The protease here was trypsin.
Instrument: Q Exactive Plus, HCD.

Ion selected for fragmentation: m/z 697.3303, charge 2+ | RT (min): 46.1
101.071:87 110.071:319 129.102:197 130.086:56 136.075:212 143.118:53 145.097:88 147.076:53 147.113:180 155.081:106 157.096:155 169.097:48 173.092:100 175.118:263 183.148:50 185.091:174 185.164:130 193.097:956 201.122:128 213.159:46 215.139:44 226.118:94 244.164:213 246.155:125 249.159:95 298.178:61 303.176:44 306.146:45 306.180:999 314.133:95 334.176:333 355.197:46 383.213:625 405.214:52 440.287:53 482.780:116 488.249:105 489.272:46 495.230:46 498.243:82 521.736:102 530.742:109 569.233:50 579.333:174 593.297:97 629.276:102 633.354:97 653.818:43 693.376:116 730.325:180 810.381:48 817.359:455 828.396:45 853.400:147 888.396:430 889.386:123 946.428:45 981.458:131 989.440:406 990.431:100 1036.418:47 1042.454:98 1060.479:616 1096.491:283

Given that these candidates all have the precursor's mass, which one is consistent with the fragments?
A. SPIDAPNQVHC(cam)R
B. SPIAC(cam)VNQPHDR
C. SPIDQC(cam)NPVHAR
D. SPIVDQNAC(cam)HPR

Chosen: C (SPIDQC(cam)NPVHAR).

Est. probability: 90%
Peak labels: y3 = 383.213; immonium H = 110.071; y9 = 1096.491; y1 = 175.118; b2 = 185.091; y5 = 579.333; a2 = 157.096; y7 = 853.400; y8 = 981.458; y2 = 246.155; y6 = 693.376; immonium Q = 101.071; b3 = 298.178; y11++ = 653.818